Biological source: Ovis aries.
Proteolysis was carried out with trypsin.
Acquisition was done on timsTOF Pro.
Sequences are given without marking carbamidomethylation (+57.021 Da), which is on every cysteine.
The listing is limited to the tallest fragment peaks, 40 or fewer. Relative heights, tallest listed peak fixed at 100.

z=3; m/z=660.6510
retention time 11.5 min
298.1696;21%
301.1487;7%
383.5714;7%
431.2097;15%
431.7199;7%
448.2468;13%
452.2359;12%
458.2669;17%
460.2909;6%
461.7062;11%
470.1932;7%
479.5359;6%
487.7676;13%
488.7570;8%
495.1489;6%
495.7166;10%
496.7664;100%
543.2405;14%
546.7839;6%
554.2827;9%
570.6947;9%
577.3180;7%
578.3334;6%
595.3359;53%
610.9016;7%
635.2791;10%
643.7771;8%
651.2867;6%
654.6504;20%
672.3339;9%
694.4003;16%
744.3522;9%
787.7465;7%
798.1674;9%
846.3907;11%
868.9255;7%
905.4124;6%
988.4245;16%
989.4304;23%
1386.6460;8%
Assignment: SRLEEEEDPNSVHSVPR - 90%
Modifications: none; Elemental formula: C81H130N26O32; Intensity explained: 61%; Bonds covered: 7 of 16; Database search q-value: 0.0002; Measured neutral mass: 1978.931 Da; Stretches of unproven order: S1-E6, N10-S11, S14-R17
Matched peaks: 458.27 -> y(4), 595.34 -> y(5), 298.17 -> y(5)^2+, 694.40 -> y(6), 448.25 -> y(8)^2+, 496.77 -> y(9)^2+, 554.28 -> y(10)^2+, 744.35 -> b(6), 988.42 -> b(8), 543.24 -> b(9)^2+, 643.78 -> b(11)^2+, 577.32 -> y(5)-H2O, 487.77 -> y(9)-H2O^2+, 846.39 -> b(15)-NH3^2+, 654.65 -> p-H2O^3+, 301.15 -> internal NSV